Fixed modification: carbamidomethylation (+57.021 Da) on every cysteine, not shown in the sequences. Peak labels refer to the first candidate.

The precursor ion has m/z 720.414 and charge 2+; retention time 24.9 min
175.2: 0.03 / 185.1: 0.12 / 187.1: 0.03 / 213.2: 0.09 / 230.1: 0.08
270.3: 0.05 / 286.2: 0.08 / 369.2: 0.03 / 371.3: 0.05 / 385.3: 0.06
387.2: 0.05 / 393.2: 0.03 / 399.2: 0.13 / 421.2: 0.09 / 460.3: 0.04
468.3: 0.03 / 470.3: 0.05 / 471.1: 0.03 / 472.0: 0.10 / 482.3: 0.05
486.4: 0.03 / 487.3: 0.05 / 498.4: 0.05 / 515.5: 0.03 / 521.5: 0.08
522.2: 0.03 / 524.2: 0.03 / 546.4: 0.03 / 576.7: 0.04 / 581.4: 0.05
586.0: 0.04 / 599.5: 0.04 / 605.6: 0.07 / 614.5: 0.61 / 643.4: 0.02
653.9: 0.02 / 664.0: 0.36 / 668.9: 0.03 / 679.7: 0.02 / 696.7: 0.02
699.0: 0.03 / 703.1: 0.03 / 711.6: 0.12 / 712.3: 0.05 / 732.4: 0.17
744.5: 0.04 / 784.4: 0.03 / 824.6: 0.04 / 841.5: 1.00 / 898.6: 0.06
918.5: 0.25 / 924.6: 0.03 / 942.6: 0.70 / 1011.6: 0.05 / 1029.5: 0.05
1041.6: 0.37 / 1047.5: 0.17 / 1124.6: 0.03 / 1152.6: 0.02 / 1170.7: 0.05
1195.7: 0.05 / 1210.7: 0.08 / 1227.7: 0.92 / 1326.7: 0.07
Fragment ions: y1 +R 175.2; y5 487.3; y7 +EK 744.5; y8 +P 841.5; y8++ 421.2; y9 +T 942.6; y9++ 472.0; y10 +V 1041.6; y10++ 521.5; y11 +E 1170.7; y11++ 586.0; y12 +G 1227.7; y12++ 614.5; y13 +V 1326.7; y13++ 664.0; b2 +IV 213.2; b3 +G 270.3; b4 +E 399.2; b5 +V 498.4; b6 +T 599.5; y9-H2O 924.6; y11-H2O 1152.6; y12-NH3 1210.7; b6-H2O 581.4; a2 185.1; a4 371.3; precursor-H2O++ 711.6
Ranked matches:
  IVGEVTPEKAAVAR (prob. 0.99)
Molecular formula: C63H110N18O20
Calculated monoisotopic mass: 1438.8144 Da
Share of listed intensity explained: 74%
Bond coverage: 9 of 13
Measured neutral mass: 1438.813 Da

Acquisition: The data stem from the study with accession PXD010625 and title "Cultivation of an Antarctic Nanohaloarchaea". Peptides were produced with trypsin as the protease. Measured on Orbitrap Fusion Lumos. Low-resolution MS/MS; allow 0.5 m/z on fragment masses.